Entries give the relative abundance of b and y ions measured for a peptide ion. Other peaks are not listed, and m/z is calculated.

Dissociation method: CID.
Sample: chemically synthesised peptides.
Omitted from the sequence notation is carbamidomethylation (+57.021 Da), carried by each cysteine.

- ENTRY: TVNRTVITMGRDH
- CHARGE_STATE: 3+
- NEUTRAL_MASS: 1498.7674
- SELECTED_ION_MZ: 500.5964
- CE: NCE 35
|m/z|Abund|ion|
|---|---|---|
|156.08|110|y1|
|201.12|100|b2|
|242.62|20|y4^2|
|271.10|30|y2|
|286.66|30|b5^2|
|308.14|200|y5^2|
|315.17|10|b3|
|336.20|110|b6^2|
|358.66|400|y6^2|
|392.74|90|b7^2|
|415.20|380|y7^2|
|427.20|70|y3|
|443.26|220|b8^2|
|464.74|60|y8^2|
|471.27|130|b4|
|484.23|799|y4|
|508.78|10|b9^2|
|537.29|10|b10^2|
|572.32|150|b5|
|593.31|20|y10^2|
|615.27|809|y5|
|650.33|879|y11^2|
|671.38|749|b6|
|672.86|569|b12^2|
|699.87|90|y12^2|
|716.31|999|y6|
|784.47|370|b7|
|829.40|180|y7|
|885.52|200|b8|

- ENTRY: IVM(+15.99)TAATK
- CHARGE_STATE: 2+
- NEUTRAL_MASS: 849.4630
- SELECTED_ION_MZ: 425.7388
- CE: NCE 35
|m/z|Abund|ion|
|---|---|---|
|147.11|30|y1|
|213.16|230|b2|
|246.14|20|y5^2|
|248.16|60|y2|
|319.20|60|y3|
|360.20|100|b3|
|369.20|150|y7^2|
|390.23|40|y4|
|461.24|10|b4|
|491.28|180|y5|
|532.28|30|b5|
|603.32|619|b6|
|638.32|999|y6|
|704.36|30|b7|
|737.39|180|y7|

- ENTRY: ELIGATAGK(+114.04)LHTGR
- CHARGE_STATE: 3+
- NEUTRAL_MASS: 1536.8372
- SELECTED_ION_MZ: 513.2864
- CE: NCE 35
|m/z|Abund|ion|
|---|---|---|
|243.13|90|b2|
|292.17|10|y5^2|
|333.19|20|y3|
|356.22|40|b3|
|413.24|40|b4|
|441.75|250|y7^2|
|470.25|50|y4|
|477.27|210|y8^2|
|478.26|110|b9^2|
|484.28|40|b5|
|527.79|959|y9^2|
|563.31|250|y10^2|
|583.33|110|y5|
|585.32|20|b6|
|591.82|999|y11^2|
|648.36|559|y12^2|
|653.86|20|b12^2|
|656.36|50|b7|
|682.37|10|b13^2|
|704.90|10|y13^2|
|713.38|20|b8|

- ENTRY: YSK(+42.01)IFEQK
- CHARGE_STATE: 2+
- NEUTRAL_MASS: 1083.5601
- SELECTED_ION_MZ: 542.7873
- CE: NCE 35
|m/z|Abund|ion|
|---|---|---|
|251.10|110|b2|
|267.65|10|b4^2|
|275.17|140|y2|
|276.14|10|y4^2|
|404.21|210|y3|
|417.74|300|y6^2|
|421.21|310|b3|
|461.26|90|y7^2|
|534.29|999|b4|
|551.28|519|y4|
|664.37|609|y5|
|681.36|100|b5|
|810.40|110|b6|
|834.47|470|y6|
|921.50|170|y7|
|938.46|80|b7|